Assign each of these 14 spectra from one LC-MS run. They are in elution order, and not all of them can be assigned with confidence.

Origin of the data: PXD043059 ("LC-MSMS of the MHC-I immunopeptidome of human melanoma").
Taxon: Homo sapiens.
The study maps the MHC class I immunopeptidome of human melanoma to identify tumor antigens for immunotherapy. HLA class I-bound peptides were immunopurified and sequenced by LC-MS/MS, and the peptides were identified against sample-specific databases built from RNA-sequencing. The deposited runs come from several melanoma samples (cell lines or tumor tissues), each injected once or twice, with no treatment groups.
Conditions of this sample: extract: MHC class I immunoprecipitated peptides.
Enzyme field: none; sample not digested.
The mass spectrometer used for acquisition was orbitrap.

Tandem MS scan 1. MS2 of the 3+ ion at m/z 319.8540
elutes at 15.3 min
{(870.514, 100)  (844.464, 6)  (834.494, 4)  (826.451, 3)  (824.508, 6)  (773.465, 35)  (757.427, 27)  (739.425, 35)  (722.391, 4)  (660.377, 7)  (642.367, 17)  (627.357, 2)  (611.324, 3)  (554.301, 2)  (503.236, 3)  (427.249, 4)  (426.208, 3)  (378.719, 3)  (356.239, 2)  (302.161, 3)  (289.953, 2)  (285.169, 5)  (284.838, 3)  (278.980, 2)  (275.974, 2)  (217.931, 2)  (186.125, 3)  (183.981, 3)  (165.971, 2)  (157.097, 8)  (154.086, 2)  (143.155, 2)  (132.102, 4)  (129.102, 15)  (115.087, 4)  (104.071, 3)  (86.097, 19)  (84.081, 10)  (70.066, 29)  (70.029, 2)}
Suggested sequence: SPGRDKGKL
Certainty: 0.50
Could also be: other, probability 0.50
Peak identities: 70.066 is P immonium | 84.081 is K-NH3 immonium | 86.097 is L/I immonium | 132.102 is y1 | 157.097 is a2 | 186.125 is internal-KG | 378.719 is y7-NH3²⁺ | 426.208 is internal-PGRD | 427.249 is y8-NH3²⁺ | 554.301 is internal-PGRDK | 611.324 is internal-PGRDKG | 773.465 is y7 | 826.451 is b8 | 870.514 is y8

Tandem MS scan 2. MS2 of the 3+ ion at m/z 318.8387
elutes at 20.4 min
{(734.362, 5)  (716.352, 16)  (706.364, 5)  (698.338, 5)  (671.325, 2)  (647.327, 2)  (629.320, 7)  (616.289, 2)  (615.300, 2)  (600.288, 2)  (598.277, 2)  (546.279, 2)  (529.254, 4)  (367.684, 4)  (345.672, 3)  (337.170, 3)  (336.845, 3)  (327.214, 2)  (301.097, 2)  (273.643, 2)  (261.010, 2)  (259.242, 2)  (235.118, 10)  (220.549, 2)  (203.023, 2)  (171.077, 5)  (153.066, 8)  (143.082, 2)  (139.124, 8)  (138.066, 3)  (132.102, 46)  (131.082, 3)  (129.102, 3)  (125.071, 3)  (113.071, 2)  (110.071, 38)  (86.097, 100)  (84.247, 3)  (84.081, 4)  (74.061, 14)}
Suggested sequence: HPKGGSTSAL
Certainty: 0.60
Could also be: other, probability 0.40
Peak identities: 74.061 is T immonium | 84.081 is K-NH3 immonium | 86.097 is L/I immonium | 110.071 is H immonium | 132.102 is y1 | 235.118 is b2 | 273.643 is b6-H2O²⁺ | 367.684 is b8-H2O²⁺ | 546.279 is b6-H2O | 647.327 is b7-H2O | 734.362 is b8-H2O

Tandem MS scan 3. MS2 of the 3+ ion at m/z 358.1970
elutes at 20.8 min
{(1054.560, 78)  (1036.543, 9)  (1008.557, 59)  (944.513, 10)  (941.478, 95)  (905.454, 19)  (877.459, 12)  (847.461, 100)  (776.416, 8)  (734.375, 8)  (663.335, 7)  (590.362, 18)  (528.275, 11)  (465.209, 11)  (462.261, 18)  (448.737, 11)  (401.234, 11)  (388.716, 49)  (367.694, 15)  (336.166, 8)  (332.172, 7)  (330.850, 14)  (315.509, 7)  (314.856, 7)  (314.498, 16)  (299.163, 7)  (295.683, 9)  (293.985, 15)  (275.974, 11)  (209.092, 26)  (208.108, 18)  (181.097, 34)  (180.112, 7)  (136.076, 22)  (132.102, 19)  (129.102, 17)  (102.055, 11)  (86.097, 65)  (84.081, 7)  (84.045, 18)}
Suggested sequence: QPAGEKRSSL
Certainty: 0.99
Could also be: none found
Mass error: +1.8 ppm | Matched intensity: 55%
Peak identities: 84.045 is E-H2O immonium | 84.081 is K-NH3 immonium | 86.097 is L/I immonium | 102.055 is E immonium | 132.102 is y1 | 208.108 is b2-H2O | 209.092 is b2-NH3 | 295.683 is y5²⁺ | 315.509 is y9³⁺ | 336.166 is b4-H2O | 388.716 is y7²⁺ | 462.261 is y4 | 465.209 is b5-H2O | 590.362 is y5 | 847.461 is y8 | 941.478 is b9 | 944.513 is y9

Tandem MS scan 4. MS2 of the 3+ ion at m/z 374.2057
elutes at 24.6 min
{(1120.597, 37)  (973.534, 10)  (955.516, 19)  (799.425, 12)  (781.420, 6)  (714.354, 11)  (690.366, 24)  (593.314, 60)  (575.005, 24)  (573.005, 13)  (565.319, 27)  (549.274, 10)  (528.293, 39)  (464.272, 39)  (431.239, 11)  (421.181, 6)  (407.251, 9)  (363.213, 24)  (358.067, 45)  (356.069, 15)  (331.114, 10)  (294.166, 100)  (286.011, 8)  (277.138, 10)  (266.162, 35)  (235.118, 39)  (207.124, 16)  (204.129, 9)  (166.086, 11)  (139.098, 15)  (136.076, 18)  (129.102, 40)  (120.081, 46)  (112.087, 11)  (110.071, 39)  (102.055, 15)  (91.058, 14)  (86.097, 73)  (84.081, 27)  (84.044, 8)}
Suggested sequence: RHLGEPHKF
Certainty: 0.99
Could also be: none found
Mass error: +1.3 ppm | Matched intensity: 76%
Peak identities: 84.044 is E-H2O immonium | 84.081 is K-NH3 immonium | 86.097 is L/I immonium | 102.055 is E immonium | 110.071 is H immonium | 112.087 is R-NH3 immonium | 120.081 is F immonium | 166.086 is y1 | 204.129 is b3²⁺ | 207.124 is internal-PH-CO | 235.118 is internal-PH | 266.162 is internal-HK | 277.138 is b2-NH3 | 294.166 is b2 | 363.213 is internal-PHK | 407.251 is b3 | 421.181 is internal-GEPH | 431.239 is y3 | 464.272 is b4 | 528.293 is y4 | 565.319 is a5 | 593.314 is b5 | 690.366 is b6 | 714.354 is y6 | 955.516 is b8 | 1120.597 is precursor

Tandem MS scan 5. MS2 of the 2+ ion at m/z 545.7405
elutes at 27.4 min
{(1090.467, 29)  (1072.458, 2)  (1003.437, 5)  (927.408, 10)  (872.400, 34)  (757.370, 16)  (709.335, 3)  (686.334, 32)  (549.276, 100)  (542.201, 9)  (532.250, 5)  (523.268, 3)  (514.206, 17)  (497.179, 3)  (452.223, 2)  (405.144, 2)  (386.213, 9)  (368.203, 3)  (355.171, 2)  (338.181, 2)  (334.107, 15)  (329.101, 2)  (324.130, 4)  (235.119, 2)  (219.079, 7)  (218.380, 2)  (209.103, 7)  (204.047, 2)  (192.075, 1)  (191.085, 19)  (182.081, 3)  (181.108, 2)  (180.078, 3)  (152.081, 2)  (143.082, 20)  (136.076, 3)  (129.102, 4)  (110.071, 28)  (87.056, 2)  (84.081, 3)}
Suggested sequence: SMDAHPNRY
Certainty: 0.99
Could also be: none found
Mass error: +0.2 ppm | Matched intensity: 83%
Peak identities: 87.056 is N immonium | 110.071 is H immonium | 136.076 is Y immonium | 181.108 is internal-AH-CO | 182.081 is y1 | 191.085 is a2 | 209.103 is internal-AH | 219.079 is b2 | 235.119 is internal-HP | 324.130 is internal-DAH | 334.107 is b3 | 338.181 is y2 | 368.203 is internal-PNR | 405.144 is b4 | 452.223 is y3 | 514.206 is a5 | 532.250 is y4-NH3 | 542.201 is b5 | 549.276 is y4 | 686.334 is y5 | 757.370 is y6 | 872.400 is y7 | 1003.437 is y8 | 1090.467 is precursor

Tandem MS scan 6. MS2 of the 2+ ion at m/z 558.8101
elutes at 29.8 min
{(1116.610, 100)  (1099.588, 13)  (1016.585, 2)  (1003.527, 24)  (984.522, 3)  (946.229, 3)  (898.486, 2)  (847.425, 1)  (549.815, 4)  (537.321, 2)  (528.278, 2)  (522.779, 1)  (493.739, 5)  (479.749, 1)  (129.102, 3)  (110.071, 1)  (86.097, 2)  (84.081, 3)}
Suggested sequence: unidentified

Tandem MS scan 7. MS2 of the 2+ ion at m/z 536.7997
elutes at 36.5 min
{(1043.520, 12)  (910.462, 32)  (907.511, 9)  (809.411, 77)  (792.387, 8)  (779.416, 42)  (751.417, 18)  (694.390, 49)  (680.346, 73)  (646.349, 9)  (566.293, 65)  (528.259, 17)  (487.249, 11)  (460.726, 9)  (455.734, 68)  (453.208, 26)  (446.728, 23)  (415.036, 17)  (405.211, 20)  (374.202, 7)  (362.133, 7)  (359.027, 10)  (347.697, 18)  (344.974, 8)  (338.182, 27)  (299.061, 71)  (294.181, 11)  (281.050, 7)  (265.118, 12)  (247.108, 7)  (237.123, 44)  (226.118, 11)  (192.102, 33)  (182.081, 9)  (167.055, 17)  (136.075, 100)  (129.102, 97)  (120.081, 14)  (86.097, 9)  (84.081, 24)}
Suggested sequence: RLHSGEVKF
Certainty: 0.90
Could also be: none found
Mass error: +2.2 ppm | Matched intensity: 18%
Peak identities: 84.081 is K-NH3 immonium | 86.097 is L/I immonium | 120.081 is F immonium | 294.181 is y2 | 680.346 is b6 | 751.417 is a7 | 779.416 is b7 | 907.511 is b8
Likely also present: YTDKIDRY/2 at m/z 537.27, with 182.081 is y1 | 265.118 is b2 | 338.182 is y2 | 453.208 is y3 | 566.293 is y4 | 694.390 is y5 | 809.411 is y6 | 910.462 is y7

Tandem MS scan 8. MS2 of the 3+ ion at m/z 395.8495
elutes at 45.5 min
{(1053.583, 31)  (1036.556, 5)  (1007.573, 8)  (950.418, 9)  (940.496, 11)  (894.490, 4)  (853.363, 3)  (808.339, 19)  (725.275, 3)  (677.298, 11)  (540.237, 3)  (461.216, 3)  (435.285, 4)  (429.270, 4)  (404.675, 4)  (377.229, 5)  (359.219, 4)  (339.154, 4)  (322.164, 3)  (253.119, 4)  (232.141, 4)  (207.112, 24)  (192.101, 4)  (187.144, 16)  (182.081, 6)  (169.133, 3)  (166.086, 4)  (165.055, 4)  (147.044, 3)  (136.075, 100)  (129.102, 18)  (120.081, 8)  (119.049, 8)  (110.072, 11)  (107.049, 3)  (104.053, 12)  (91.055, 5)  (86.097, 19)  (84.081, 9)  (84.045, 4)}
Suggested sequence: YTLMHRDSY
Certainty: 0.99
Could also be: none found
Mass error: -1.5 ppm | Matched intensity: 47%
Peak identities: 86.097 is L/I immonium | 104.053 is M immonium | 110.072 is H immonium | 136.075 is Y immonium | 182.081 is y1 | 339.154 is y5²⁺ | 404.675 is y6²⁺ | 461.216 is y7²⁺ | 540.237 is y4 | 677.298 is y5 | 808.339 is y6

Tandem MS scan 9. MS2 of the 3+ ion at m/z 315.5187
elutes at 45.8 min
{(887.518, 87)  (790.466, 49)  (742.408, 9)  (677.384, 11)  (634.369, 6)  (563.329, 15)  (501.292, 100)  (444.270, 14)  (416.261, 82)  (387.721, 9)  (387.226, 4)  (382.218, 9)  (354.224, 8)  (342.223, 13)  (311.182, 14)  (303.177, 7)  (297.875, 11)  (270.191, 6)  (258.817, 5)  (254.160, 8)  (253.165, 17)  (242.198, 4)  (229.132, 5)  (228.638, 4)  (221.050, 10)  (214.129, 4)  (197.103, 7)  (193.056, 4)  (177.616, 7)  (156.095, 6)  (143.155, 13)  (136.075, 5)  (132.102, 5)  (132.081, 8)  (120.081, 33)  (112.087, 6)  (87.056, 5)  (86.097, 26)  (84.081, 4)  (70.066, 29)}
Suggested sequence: GPRAFGRAL
Certainty: 0.99
Could also be: none found
Mass error: -1.0 ppm | Matched intensity: 60%
Peak identities: 70.066 is P immonium | 86.097 is L/I immonium | 112.087 is R-NH3 immonium | 120.081 is F immonium | 132.102 is y1 | 156.095 is b3²⁺ | 214.129 is internal-GR | 254.160 is internal-PR | 311.182 is b3 | 354.224 is a4 | 382.218 is b4 | 387.226 is y7-NH3²⁺ | 416.261 is y4 | 563.329 is y5 | 634.369 is y6 | 742.408 is b7 | 790.466 is y7 | 887.518 is y8

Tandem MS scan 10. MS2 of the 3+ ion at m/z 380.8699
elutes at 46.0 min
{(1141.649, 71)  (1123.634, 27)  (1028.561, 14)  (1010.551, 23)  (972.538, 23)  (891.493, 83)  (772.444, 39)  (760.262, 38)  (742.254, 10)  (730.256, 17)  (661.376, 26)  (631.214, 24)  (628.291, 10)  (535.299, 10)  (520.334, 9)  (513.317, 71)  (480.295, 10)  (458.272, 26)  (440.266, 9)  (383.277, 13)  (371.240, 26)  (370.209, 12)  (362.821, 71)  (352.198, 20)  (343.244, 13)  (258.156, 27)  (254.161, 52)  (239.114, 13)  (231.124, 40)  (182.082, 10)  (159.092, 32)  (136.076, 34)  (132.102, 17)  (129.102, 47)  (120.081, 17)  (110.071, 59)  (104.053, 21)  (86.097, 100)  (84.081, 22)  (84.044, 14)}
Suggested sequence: RPQMDPRQL
Certainty: 0.90
Could also be: none found
Mass error: +0.8 ppm | Matched intensity: 24%
Peak identities: 84.044 is Q-NH3 immonium | 86.097 is L/I immonium | 104.053 is M immonium | 132.102 is y1 | 254.161 is b2 | 513.317 is y4 | 628.291 is b5
Likely also present: RTLSWKHTL/3 at m/z 381.22, with 258.156 is b2 | 370.209 is y3 | 371.240 is b3 | 458.272 is b4 | 772.444 is b6 | 1010.551 is b8

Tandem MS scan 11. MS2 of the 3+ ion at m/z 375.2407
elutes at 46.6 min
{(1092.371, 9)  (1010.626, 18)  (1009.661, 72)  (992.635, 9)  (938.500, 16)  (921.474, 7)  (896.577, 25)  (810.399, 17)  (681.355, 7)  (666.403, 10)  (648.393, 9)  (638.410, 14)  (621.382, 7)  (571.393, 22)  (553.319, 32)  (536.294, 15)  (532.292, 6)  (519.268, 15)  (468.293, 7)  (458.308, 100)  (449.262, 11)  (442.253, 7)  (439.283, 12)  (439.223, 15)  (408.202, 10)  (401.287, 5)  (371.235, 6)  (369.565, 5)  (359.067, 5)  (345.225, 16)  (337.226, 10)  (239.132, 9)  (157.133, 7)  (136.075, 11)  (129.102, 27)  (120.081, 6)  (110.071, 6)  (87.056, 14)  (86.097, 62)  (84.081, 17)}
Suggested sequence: NPRGKIGLRL
Certainty: 0.90
Could also be: none found
Mass error: +1.5 ppm | Matched intensity: 60%
Peak identities: 84.081 is K-NH3 immonium | 86.097 is L/I immonium | 87.056 is a1 | 337.226 is y9³⁺ | 369.565 is precursor-NH3³⁺ | 401.287 is y3 | 408.202 is b4-NH3 | 458.308 is y4 | 536.294 is b5-NH3 | 553.319 is b5 | 571.393 is y5 | 638.410 is a6 | 648.393 is b6-H2O | 666.403 is b6 | 992.635 is y9-NH3 | 1009.661 is y9

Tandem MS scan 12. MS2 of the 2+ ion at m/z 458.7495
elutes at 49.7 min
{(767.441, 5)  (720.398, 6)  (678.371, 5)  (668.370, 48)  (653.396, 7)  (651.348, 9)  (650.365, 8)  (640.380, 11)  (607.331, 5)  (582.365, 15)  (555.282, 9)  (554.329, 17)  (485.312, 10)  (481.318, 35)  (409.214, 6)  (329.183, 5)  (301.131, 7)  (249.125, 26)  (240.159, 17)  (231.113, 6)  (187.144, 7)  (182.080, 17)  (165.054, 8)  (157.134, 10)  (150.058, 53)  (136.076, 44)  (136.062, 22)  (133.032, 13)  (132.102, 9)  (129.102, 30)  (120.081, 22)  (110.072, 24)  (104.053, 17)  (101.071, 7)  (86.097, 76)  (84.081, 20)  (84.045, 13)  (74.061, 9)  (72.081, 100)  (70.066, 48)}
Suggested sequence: NPKTGGIVM
Certainty: 0.90
Could also be: none found
Mass error: -0.4 ppm | Matched intensity: 58%
Peak identities: 70.066 is P immonium | 72.081 is V immonium | 74.061 is T immonium | 84.081 is K-NH3 immonium | 86.097 is L/I immonium | 104.053 is M immonium | 150.058 is y1 | 231.113 is y2-H2O | 249.125 is y2 | 329.183 is internal-TGGI | 554.329 is internal-PKTGGI | 555.282 is b6 | 640.380 is a7 | 650.365 is b7-H2O | 651.348 is b7-NH3 | 668.370 is b7 | 767.441 is b8

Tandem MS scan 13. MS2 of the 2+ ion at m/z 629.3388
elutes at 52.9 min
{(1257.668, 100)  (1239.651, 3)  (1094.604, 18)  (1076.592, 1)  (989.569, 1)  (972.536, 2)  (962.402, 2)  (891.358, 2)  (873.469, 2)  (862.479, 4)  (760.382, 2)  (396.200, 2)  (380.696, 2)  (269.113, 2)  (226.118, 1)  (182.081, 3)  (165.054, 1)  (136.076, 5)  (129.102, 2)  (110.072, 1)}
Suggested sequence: (-17.03)-QQRPQRLVSY
Certainty: 0.90
Could also be: none found
Mass error: +0.4 ppm | Matched intensity: 81%
Peak identities: 136.076 is Y immonium | 182.081 is y1 | 269.113 is y2 | 380.696 is b6-NH3²⁺ | 396.200 is b3 | 760.382 is b6-NH3 | 862.479 is y7 | 873.469 is b7-NH3 | 972.536 is b8-NH3 | 989.569 is b8 | 1076.592 is b9 | 1257.668 is precursor

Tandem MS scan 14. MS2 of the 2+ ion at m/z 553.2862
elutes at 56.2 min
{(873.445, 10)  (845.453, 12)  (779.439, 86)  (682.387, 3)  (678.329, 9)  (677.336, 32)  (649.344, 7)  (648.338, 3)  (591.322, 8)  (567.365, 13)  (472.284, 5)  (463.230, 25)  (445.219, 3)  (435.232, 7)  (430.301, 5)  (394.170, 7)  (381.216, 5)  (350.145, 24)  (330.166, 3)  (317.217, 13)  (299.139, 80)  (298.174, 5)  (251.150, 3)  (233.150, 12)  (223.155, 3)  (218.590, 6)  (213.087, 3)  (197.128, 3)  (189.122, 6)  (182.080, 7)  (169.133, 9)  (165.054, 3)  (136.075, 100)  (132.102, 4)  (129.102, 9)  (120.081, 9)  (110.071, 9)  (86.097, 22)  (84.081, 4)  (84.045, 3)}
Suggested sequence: YYPDHIKGL
Certainty: 0.99
Could also be: none found
Mass error: -2.3 ppm | Matched intensity: 72%
Peak identities: 84.081 is K-NH3 immonium | 86.097 is L/I immonium | 110.071 is H immonium | 132.102 is y1 | 136.075 is Y immonium | 189.122 is y2 | 213.087 is internal-PD | 223.155 is internal-HI-CO | 251.150 is internal-HI | 299.139 is a2 | 317.217 is y3 | 350.145 is internal-PDH | 381.216 is y7-H2O²⁺ | 430.301 is y4 | 463.230 is internal-PDHI | 567.365 is y5 | 591.322 is internal-PDHIK | 682.387 is y6 | 779.439 is y7